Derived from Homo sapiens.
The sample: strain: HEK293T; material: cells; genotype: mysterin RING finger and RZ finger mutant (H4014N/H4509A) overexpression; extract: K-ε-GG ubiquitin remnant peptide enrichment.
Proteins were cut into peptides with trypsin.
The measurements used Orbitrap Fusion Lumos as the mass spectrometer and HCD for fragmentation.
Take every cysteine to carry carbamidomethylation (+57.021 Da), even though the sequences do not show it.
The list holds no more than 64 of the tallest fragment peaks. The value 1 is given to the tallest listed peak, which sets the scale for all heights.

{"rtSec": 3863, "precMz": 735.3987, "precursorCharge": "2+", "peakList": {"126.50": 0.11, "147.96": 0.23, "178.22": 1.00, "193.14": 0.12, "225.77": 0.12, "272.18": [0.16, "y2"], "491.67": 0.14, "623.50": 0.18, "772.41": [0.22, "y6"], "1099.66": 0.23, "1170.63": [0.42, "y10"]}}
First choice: WIGLDLSNGK[GG]PR, 90%
Elemental formula: C65H104N20O19
Monoisotopic mass: 1468.7787 Da
Cleavages seen: 3 of 11
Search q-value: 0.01
From protein: T-complex protein 1 subunit alpha (TCP1, P17987)
Location: 485-496
Organism: Homo sapiens
Measured neutral mass: 1468.783 Da